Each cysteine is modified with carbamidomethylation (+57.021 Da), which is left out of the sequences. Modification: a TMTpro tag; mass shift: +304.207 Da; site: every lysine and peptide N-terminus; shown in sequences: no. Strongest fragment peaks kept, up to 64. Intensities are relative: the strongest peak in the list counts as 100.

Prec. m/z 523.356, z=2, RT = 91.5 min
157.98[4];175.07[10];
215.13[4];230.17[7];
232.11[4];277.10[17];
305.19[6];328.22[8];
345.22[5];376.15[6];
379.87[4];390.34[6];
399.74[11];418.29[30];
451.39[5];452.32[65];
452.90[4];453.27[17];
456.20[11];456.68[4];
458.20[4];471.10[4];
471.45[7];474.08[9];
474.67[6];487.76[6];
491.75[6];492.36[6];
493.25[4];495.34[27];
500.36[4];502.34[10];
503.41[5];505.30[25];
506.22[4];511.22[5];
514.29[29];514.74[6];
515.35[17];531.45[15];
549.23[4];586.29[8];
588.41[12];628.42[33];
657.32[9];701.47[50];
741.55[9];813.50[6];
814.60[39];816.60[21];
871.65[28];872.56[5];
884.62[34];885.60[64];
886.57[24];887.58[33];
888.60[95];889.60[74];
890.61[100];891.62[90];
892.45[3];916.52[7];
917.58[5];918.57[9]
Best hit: LLGLLGR
Est. probability: 99%
Intensity explained: 25%
Cleavages seen: 6 of 6
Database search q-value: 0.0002
Protein match: Mycothiol-dependent maleylpyruvate isomerase metal-binding domain-containing protein (KY5_6860, A0A291QJY3)
Protein positions: 218-224
Species: Streptomyces formicae
Observed mass: 1044.697 Da
Fragment matches: b4 = 701.47, b5 = 814.60, y6 = 628.42, b1 = 418.29, precursor-H2O²⁺ = 514.29, b6 = 871.65, y5 = 515.35, b2 = 531.45, b3 = 588.41, y1 = 175.07, y3-NH3 = 328.22, a1 = 390.34, b6 iso1 = 872.56, y3 = 345.22, y2-NH3 = 215.13, y2 = 232.11

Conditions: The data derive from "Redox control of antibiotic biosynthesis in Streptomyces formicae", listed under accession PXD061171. The sample was taken from Streptomyces formicae. Sample details: material: whole-cell biomass; medium: SFM agar; time: 5 days growth. The proteins underwent trypsin digestion. Measured on Orbitrap Eclipse (CID). Fragment tolerance: 0.5 m/z.